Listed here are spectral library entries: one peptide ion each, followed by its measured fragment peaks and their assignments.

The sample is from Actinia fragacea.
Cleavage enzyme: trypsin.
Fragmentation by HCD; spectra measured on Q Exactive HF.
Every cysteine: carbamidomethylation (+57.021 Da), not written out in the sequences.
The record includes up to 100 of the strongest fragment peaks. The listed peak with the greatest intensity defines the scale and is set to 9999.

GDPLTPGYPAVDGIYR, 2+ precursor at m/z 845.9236
m/z:101.071 | rel:298
m/z:102.055 | rel:167
m/z:110.071 | rel:367
m/z:115.086 | rel:345
m/z:120.080 | rel:681
m/z:129.102 | rel:568
m/z:130.086 | rel:186
m/z:133.042 | rel:166
m/z:134.175 | rel:475
m/z:134.287 | rel:174
m/z:136.075 | rel:734 | label:imm Y
m/z:147.076 | rel:177
m/z:147.112 | rel:338
m/z:155.081 | rel:318 | label:int PG
m/z:157.096 | rel:155
m/z:169.097 | rel:169 | label:int PA
m/z:169.133 | rel:157
m/z:171.112 | rel:234 | label:int AV
m/z:175.118 | rel:592 | label:y1
m/z:183.149 | rel:1454 | label:int PL-28
m/z:185.091 | rel:376 | label:int DP-28
m/z:185.164 | rel:170
m/z:186.086 | rel:143
m/z:197.127 | rel:168 | label:int LT-18
m/z:201.086 | rel:207
m/z:201.123 | rel:285
m/z:210.638 | rel:564
m/z:211.143 | rel:1650 | label:int PL
m/z:212.102 | rel:211
m/z:213.087 | rel:155 | label:int DP
m/z:215.138 | rel:320 | label:int LT
m/z:219.147 | rel:186
m/z:227.101 | rel:136
m/z:228.169 | rel:428
m/z:230.113 | rel:131
m/z:243.133 | rel:226
m/z:244.092 | rel:237
m/z:265.117 | rel:184
m/z:268.165 | rel:159 | label:int PAV
m/z:270.108 | rel:864 | label:b3
m/z:274.101 | rel:299
m/z:284.196 | rel:229
m/z:288.154 | rel:292
m/z:290.146 | rel:166
m/z:294.180 | rel:620 | label:int PLT-18
m/z:301.894 | rel:161
m/z:303.787 | rel:177
m/z:312.190 | rel:1810 | label:int PLT
m/z:313.112 | rel:133
m/z:318.143 | rel:486 | label:int PGY
m/z:327.201 | rel:136
m/z:353.142 | rel:139
m/z:355.196 | rel:465 | label:a4
m/z:371.154 | rel:185
m/z:383.190 | rel:547 | label:b4
m/z:387.185 | rel:290
m/z:391.195 | rel:291
m/z:407.155 | rel:173
m/z:419.189 | rel:283 | label:int TPGY
m/z:433.349 | rel:136
m/z:439.218 | rel:208
m/z:440.213 | rel:167 | label:int PAVDG
m/z:445.738 | rel:234 | label:y8(2+)
m/z:466.227 | rel:579 | label:b5-18
m/z:466.261 | rel:146 | label:int PLTPG
m/z:472.681 | rel:133
m/z:484.238 | rel:2346 | label:b5
m/z:485.304 | rel:221
m/z:490.189 | rel:310
m/z:505.263 | rel:390
m/z:508.285 | rel:1730 | label:y4
m/z:516.309 | rel:157
m/z:546.288 | rel:139
m/z:557.297 | rel:162
m/z:604.305 | rel:540 | label:y11(2+)
m/z:623.310 | rel:268 | label:y5
m/z:645.824 | rel:236 | label:y12-18(2+)
m/z:654.829 | rel:469 | label:y12(2+)
m/z:677.299 | rel:213
m/z:700.321 | rel:207
m/z:722.376 | rel:188 | label:y6
m/z:750.893 | rel:225 | label:y14-18(2+)
m/z:766.364 | rel:159
m/z:771.805 | rel:149
m/z:793.414 | rel:206 | label:y7
m/z:801.371 | rel:261 | label:b8
m/z:862.406 | rel:199
m/z:890.468 | rel:2827 | label:y8
m/z:1053.529 | rel:345 | label:y9
m/z:1110.549 | rel:445 | label:y10
m/z:1183.533 | rel:190
m/z:1190.588 | rel:197 | label:y11-17
m/z:1207.604 | rel:9999 | label:y11
m/z:1207.835 | rel:186
m/z:1264.622 | rel:193
m/z:1271.664 | rel:319
m/z:1282.661 | rel:188
m/z:1283.648 | rel:154
m/z:1308.658 | rel:1171 | label:y12
m/z:1421.733 | rel:180 | label:y13
Probability correct: 99%

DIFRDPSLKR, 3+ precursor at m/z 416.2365
m/z:101.071 | rel:317
m/z:110.072 | rel:1072
m/z:112.087 | rel:400 | label:imm R-17
m/z:115.087 | rel:373
m/z:116.071 | rel:389
m/z:120.081 | rel:3300 | label:imm F
m/z:127.087 | rel:351
m/z:129.103 | rel:2617
m/z:130.087 | rel:411
m/z:131.082 | rel:2475
m/z:133.061 | rel:399
m/z:136.076 | rel:820
m/z:141.103 | rel:850
m/z:143.118 | rel:386
m/z:147.113 | rel:1180
m/z:156.077 | rel:457
m/z:156.102 | rel:623
m/z:157.097 | rel:1069 | label:int PS-28
m/z:157.134 | rel:1763
m/z:158.093 | rel:392 | label:y1-17
m/z:159.077 | rel:1323
m/z:159.092 | rel:419
m/z:169.098 | rel:591
m/z:173.129 | rel:967
m/z:175.119 | rel:3811 | label:y1
m/z:183.113 | rel:580
m/z:185.092 | rel:684 | label:int PS
m/z:185.129 | rel:498
m/z:185.165 | rel:510
m/z:186.124 | rel:3073
m/z:201.124 | rel:9999 | label:a2
m/z:214.119 | rel:835
m/z:215.139 | rel:330
m/z:229.118 | rel:1422 | label:b2
m/z:234.124 | rel:356
m/z:242.150 | rel:218
m/z:243.133 | rel:215
m/z:248.161 | rel:249
m/z:252.169 | rel:273 | label:y4(2+)
m/z:257.140 | rel:332
m/z:257.161 | rel:217
m/z:262.151 | rel:846
m/z:272.136 | rel:378 | label:int RD
m/z:273.135 | rel:315
m/z:285.136 | rel:228
m/z:287.151 | rel:578
m/z:287.663 | rel:249
m/z:288.203 | rel:294
m/z:291.690 | rel:631 | label:y5-18(2+)
m/z:300.695 | rel:8241 | label:y5(2+)
m/z:303.214 | rel:1104 | label:y2
m/z:304.177 | rel:231 | label:int FR
m/z:322.188 | rel:218
m/z:329.670 | rel:347
m/z:373.280 | rel:419
m/z:375.236 | rel:1804
m/z:402.178 | rel:506
m/z:408.703 | rel:500
m/z:419.204 | rel:1526 | label:int FRD
m/z:428.262 | rel:244
m/z:436.259 | rel:719 | label:y7(2+)
m/z:460.303 | rel:293
m/z:485.318 | rel:551 | label:y4-18
m/z:499.334 | rel:295
m/z:500.788 | rel:550 | label:y8-18(2+)
m/z:501.281 | rel:844 | label:y8-17(2+)
m/z:503.293 | rel:691
m/z:503.330 | rel:5893 | label:y4
m/z:504.295 | rel:893 | label:a4
m/z:509.793 | rel:7402 | label:y8(2+)
m/z:513.314 | rel:1034
m/z:527.328 | rel:474
m/z:532.286 | rel:1758 | label:b4
m/z:546.288 | rel:217
m/z:561.315 | rel:1628
m/z:569.303 | rel:279
m/z:574.319 | rel:356
m/z:575.330 | rel:2282
m/z:600.383 | rel:1699 | label:y5
m/z:603.347 | rel:357
m/z:616.378 | rel:1128
m/z:617.380 | rel:3725
m/z:630.289 | rel:276 | label:b5-17
m/z:631.376 | rel:406
m/z:646.381 | rel:466
m/z:647.314 | rel:8110 | label:b5
m/z:658.329 | rel:948
m/z:672.403 | rel:306
m/z:675.356 | rel:2441
m/z:715.406 | rel:334 | label:y6
m/z:716.367 | rel:208
m/z:718.399 | rel:864
m/z:726.431 | rel:1081
m/z:732.389 | rel:239
m/z:757.364 | rel:214
m/z:769.344 | rel:296
m/z:780.403 | rel:441
m/z:831.395 | rel:301 | label:b7
m/z:833.343 | rel:389
m/z:844.466 | rel:457
Probability correct: 99%